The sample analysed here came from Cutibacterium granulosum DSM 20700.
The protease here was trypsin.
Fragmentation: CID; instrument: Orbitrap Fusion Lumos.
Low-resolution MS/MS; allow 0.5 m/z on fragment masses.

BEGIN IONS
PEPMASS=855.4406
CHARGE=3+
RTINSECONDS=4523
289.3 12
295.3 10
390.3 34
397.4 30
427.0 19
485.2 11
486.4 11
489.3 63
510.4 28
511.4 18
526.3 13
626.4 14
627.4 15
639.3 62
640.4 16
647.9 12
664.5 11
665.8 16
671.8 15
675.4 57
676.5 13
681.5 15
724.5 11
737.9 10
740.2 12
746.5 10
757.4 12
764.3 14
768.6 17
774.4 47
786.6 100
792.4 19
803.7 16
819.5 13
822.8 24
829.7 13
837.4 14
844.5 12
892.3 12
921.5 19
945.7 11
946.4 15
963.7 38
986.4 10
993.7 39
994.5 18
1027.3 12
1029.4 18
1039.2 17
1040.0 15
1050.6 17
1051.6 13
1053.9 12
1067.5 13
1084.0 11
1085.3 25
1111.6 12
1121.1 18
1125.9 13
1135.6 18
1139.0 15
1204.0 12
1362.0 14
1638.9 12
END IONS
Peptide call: VIIAIEPQEPGFGYEFVN(deam)AVTGGR
Estimated confidence: 0.98
Modifications: deamidation on N18
Chemical formula: C118H178N28O36
Precursor error: +1.6 ppm
Cleavages seen: 13 of 23
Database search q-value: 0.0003
Source protein: Elongation factor G (fusA, A0A9X5LUN3)
Measured neutral mass: 2563.300 Da
Identified fragments:
289.3,y3
390.3,y4
397.4,b4
489.3,y5
510.4,b5
639.3,b6
640.4,b6 13C
647.9,b12^2
675.4,y7
737.9,y14^2
757.4,y8-17
774.4,y8
786.6,y15^2
822.8,b15^2
921.5,y9
945.7,b17^2
963.7,y18^2
993.7,b9
994.5,b9 13C
1050.6,y10
1051.6,y10 13C
1139.0,b21^2